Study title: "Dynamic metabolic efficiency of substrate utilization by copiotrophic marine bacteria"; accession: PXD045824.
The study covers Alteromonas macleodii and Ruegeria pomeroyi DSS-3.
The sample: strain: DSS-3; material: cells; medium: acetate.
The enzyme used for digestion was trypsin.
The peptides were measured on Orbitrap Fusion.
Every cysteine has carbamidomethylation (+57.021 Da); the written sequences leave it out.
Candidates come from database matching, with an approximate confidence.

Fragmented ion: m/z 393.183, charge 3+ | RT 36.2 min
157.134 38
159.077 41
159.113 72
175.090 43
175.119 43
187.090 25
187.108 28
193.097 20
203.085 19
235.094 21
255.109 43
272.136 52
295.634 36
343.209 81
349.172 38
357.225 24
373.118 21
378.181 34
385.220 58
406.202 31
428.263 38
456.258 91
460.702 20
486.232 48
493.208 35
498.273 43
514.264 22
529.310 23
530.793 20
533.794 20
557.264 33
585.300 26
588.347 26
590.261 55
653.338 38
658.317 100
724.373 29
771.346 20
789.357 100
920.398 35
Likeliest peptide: VSAMMTAHSDK
P(correct): 0.99
Modified residues: none
Elemental formula: C47H80N14O17S2
Bonds covered: 7 of 10
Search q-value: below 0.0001
Source protein: Iron-sulfur cluster carrier protein (SPO1803, Q5LSG5)
Protein positions: 73-83
Measured neutral mass: 1176.527 Da
Peak annotations: a2 = 159.11, y3 2+ = 175.09, b2 = 187.11, y3 = 349.17, y8 2+ = 460.70, y4 = 486.23, y5 = 557.26, y6 = 658.32, y7-H2O = 771.35, y7 = 789.36, y8 = 920.40
Probably co-isolated: DRLAEPDCAK/3 at m/z 392.19, with b2 = 272.14, y3 = 378.18, b3 = 385.22, b4 = 456.26, y4 = 493.21, b5 = 585.30, y5 = 590.26